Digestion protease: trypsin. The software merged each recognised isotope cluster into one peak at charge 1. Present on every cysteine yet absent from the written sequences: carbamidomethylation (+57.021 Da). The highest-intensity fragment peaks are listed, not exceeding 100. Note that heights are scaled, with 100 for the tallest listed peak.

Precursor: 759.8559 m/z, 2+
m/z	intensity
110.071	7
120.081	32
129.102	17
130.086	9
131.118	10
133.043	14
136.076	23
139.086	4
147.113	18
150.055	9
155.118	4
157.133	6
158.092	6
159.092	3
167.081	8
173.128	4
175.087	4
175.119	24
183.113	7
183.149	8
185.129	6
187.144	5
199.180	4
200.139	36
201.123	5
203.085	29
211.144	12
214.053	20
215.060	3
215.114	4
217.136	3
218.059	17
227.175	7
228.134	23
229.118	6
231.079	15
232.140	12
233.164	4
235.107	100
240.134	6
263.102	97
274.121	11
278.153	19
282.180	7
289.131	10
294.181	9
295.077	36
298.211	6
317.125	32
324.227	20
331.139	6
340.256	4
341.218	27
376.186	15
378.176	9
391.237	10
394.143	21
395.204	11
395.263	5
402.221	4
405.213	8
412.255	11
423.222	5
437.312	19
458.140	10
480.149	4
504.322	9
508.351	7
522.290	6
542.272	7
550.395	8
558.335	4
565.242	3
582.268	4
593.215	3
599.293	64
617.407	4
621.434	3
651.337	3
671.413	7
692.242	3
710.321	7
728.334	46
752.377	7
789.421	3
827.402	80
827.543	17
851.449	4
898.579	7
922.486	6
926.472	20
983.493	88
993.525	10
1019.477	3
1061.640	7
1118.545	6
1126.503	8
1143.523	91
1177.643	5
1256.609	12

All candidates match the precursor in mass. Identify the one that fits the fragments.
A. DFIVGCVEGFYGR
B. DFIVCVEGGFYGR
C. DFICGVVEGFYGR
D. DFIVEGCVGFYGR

Result: C, DFICGVVEGFYGR. Matches among the b and y ions: 11 for A, 9 for B, 13 for C and 9 for D.

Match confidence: 0.99
Peak annotations:
| m/z | ion |
|---|---|
| 175.119 | y1 |
| 232.140 | y2 |
| 395.204 | y3 |
| 542.272 | y4 |
| 599.293 | y5 |
| 728.334 | y6 |
| 827.402 | y7 |
| 926.472 | y8 |
| 983.493 | y9 |
| 1143.523 | y10 |
| 1256.609 | y11 |
| 263.102 | b2 |
| 376.186 | b3 |
| 158.092 | y1-NH3 |
| 215.114 | y2-NH3 |
| 378.176 | y3-NH3 |
| 582.268 | y5-NH3 |
| 710.321 | y6-H2O |
| 1126.503 | y10-NH3 |
| 235.107 | a2 |
| 201.123 | internal-VE-CO |
| 218.059 | internal-CG |
| 229.118 | internal-VE |
| 274.121 | internal-IC |
| 317.125 | internal-CGV |
| 120.081 | immonium F |
| 133.043 | immonium C(cam) |
| 136.076 | immonium Y |